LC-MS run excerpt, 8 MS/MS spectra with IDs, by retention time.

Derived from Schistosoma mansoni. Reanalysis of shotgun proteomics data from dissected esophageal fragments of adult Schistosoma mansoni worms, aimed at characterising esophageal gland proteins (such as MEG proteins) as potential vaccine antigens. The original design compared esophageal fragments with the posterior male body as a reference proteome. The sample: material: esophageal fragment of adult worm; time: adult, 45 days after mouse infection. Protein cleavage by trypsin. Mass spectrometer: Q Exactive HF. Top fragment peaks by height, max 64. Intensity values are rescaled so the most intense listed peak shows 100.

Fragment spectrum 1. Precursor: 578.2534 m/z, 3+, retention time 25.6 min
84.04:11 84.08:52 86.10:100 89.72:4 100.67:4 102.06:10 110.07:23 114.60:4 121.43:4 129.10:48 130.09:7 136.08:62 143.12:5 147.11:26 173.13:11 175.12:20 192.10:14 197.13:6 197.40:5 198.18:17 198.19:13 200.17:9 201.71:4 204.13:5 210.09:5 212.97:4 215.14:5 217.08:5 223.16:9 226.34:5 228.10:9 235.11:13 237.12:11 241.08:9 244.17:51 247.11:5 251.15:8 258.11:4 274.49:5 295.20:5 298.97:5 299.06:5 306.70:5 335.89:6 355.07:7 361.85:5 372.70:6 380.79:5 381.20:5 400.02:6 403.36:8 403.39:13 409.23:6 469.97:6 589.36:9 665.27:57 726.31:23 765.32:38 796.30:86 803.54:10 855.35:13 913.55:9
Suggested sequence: HIESSGDEIDTSEEGK, 0.90
Theoretical neutral mass: 1731.7435 Da | Precursor error: -3.0 ppm | Bonds covered: 6 of 15 | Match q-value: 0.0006
Fragment assignments: 84.04 -> imm(E-H2O) | 84.08 -> imm(K-NH3) | 86.10 -> imm(L/I) | 102.06 -> imm(E) | 110.07 -> imm(H) | 129.10 -> y1-H2O+ | 130.09 -> y1-NH3+ | 147.11 -> y1+ | 204.13 -> y2+ | 223.16 -> a2+ | 251.15 -> b2+ | 726.31 -> b7+ | 765.32 -> y7+ | 855.35 -> b8+

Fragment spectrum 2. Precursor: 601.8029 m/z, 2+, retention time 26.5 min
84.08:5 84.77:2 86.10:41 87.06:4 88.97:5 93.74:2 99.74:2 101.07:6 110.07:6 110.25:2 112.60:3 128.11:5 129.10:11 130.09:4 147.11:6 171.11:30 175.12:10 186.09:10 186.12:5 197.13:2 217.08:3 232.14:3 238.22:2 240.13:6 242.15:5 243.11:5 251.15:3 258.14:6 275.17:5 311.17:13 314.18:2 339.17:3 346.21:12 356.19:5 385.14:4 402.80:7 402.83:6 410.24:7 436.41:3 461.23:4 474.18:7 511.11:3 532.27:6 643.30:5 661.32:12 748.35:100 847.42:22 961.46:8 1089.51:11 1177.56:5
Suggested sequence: LGANVSEADAQK, 0.99
Theoretical neutral mass: 1201.5939 Da | Precursor error: -2.2 ppm | Bonds covered: 11 of 11 | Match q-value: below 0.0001 | Taxon: Schistosoma mansoni
Fragment assignments: 84.08 -> imm(K-NH3) | 86.10 -> imm(L/I) | 87.06 -> imm(N) | 101.07 -> imm(Q) | 129.10 -> y1-H2O+ | 130.09 -> y1-NH3+ | 147.11 -> y1+ | 171.11 -> b2+ | 186.09 -> internal-AN | 217.08 -> internal-SE | 242.15 -> b3+ | 243.11 -> internal-GAN | 258.14 -> y2-NH3+ | 275.17 -> y2+ | 339.17 -> b4-NH3+ | 346.21 -> y3+ | 356.19 -> b4+ | 461.23 -> y4+ | 532.27 -> y5+ | 643.30 -> y6-H2O+ | 661.32 -> y6+ | 748.35 -> y7+ | 847.42 -> y8+ | 961.46 -> y9+ | 1089.51 -> y11+

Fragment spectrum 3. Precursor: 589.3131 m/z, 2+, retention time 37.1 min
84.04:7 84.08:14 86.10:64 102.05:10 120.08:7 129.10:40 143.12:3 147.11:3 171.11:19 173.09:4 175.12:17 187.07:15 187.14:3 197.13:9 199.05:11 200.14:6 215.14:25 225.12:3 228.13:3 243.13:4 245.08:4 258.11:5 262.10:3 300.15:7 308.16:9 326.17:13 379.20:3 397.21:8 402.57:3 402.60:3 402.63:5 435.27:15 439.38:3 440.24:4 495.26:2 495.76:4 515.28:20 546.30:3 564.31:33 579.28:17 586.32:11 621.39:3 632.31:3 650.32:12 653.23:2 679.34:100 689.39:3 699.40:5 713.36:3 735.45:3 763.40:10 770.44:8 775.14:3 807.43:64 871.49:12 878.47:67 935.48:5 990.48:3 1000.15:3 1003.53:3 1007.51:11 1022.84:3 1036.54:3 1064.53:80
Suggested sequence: IGEAKDELFR, 0.99
Theoretical neutral mass: 1176.6139 Da | Precursor error: -1.9 ppm | Bonds covered: 8 of 9 | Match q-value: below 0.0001 | Taxon: Schistosoma mansoni
Fragment assignments: 84.04 -> imm(E-H2O) | 84.08 -> imm(K-NH3) | 86.10 -> imm(L/I) | 102.05 -> imm(E) | 120.08 -> imm(F) | 143.12 -> a2+ | 171.11 -> b2+ | 175.12 -> y1+ | 187.07 -> internal-GE | 200.14 -> internal-AK | 245.08 -> internal-DE | 258.11 -> internal-GEA | 300.15 -> b3+ | 435.27 -> y3+ | 495.26 -> y8-H2O++ | 546.30 -> y4-H2O+ | 564.31 -> y4+ | 679.34 -> y5+ | 807.43 -> y6+ | 878.47 -> y7+ | 990.48 -> y8-NH3+ | 1007.51 -> y8+ | 1064.53 -> y9+
Likely interfering peptide: EITALAPSTM(ox)K, 2+, precursor 589.31. Ions: 147.11 -> y1+ | 243.13 -> b2+ | 579.28 -> y5+ | 650.32 -> y6+ | 763.40 -> y7+ | 935.48 -> y9+

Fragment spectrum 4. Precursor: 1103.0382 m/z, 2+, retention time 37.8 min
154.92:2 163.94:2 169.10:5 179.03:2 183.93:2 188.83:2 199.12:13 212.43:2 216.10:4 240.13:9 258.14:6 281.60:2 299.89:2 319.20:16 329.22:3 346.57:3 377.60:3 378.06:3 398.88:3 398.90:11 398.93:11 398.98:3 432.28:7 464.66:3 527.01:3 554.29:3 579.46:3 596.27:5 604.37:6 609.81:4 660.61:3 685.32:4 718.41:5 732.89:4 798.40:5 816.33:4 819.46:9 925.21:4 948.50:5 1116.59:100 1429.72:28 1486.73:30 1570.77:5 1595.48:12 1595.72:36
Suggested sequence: VSAVNTM(ox)GPSEPAETNTAITAK, 0.90
Theoretical neutral mass: 2204.0631 Da | Precursor error: -0.6 ppm | Bonds covered: 10 of 21 | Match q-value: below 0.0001
Fragment assignments: 169.10 -> b2-H2O+ | 216.10 -> internal-NT | 240.13 -> b3-H2O+ | 258.14 -> b3+ | 319.20 -> y3+ | 432.28 -> y4+ | 554.29 -> b6-H2O+ | 604.37 -> y6+ | 718.41 -> y7+ | 819.46 -> y8+ | 948.50 -> y9+ | 1116.59 -> y11+ | 1429.72 -> y14+ | 1486.73 -> y15+

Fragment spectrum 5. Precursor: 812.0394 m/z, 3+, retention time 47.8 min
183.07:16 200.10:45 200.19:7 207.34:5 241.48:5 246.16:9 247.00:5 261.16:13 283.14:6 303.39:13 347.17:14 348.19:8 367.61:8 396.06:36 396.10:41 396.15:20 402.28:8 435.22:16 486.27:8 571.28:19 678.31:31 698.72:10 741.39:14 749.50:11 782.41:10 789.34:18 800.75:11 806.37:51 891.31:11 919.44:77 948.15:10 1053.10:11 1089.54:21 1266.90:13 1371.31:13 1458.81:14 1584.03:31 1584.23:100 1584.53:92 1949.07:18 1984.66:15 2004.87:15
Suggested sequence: AQFYSNSSTEETGLLQNESSNK, 0.90
Theoretical neutral mass: 2433.0932 Da | Precursor error: +1.3 ppm | Bonds covered: 8 of 21 | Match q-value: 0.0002
Fragment assignments: 183.07 -> b2-NH3+ | 200.10 -> b2+ | 261.16 -> y2+ | 347.17 -> b3+ | 348.19 -> y3+ | 435.22 -> y4+ | 678.31 -> y6+ | 789.34 -> y7-NH3+ | 806.37 -> y7+ | 919.44 -> y8+

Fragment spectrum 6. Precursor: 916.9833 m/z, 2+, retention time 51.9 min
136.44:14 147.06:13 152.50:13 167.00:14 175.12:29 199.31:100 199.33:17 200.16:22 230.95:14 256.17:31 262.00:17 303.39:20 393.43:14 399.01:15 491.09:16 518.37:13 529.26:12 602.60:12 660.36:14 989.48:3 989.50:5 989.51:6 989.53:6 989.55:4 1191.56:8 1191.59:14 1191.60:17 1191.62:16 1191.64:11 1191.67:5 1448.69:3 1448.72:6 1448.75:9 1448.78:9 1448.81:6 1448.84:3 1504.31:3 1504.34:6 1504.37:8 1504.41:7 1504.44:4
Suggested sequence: AAIESGITTDTLTGINQK, 0.90
Theoretical neutral mass: 1831.9527 Da | Precursor error: -0.4 ppm | Bonds covered: 6 of 17 | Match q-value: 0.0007
Fragment assignments: 256.17 -> b3+ | 529.26 -> b6+ | 660.36 -> y6+ | 989.53 -> y9+ | 1191.62 -> y11+ | 1448.75 -> y14+

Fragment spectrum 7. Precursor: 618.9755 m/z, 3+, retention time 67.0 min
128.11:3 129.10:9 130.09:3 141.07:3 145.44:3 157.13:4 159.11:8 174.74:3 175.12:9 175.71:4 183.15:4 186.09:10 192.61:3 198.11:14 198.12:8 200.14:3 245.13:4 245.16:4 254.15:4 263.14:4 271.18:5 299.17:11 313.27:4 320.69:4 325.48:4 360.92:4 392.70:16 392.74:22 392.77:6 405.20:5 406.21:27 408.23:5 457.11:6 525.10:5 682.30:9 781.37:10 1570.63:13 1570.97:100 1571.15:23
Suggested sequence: ANLAASYVNGLVNC(cam)GFGK, 0.90
Theoretical neutral mass: 1853.9094 Da | Precursor error: -2.6 ppm | Bonds covered: 5 of 17 | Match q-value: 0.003
Fragment assignments: 129.10 -> y1-H2O+ | 130.09 -> y1-NH3+ | 186.09 -> b2+ | 271.18 -> a3+ | 299.17 -> b3+ | 408.23 -> y4+ | 682.30 -> y6+ | 781.37 -> y7+

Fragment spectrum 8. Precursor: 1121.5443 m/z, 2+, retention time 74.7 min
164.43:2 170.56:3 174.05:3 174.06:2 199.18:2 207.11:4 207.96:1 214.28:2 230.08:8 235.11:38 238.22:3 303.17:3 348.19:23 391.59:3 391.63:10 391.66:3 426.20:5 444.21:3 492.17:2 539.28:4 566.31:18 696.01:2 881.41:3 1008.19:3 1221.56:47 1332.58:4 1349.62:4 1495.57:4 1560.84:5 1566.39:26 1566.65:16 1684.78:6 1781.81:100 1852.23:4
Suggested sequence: YAIIPSTFQPNEEADFMLR, 0.90
Theoretical neutral mass: 2241.0776 Da | Precursor error: -1.6 ppm | Bonds covered: 8 of 18 | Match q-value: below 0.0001
Fragment assignments: 207.11 -> a2+ | 235.11 -> b2+ | 348.19 -> b3+ | 566.31 -> y4+ | 881.41 -> y7+ | 1221.56 -> y10+ | 1332.58 -> y11-NH3+ | 1349.62 -> y11+ | 1684.78 -> y14+ | 1781.81 -> y15+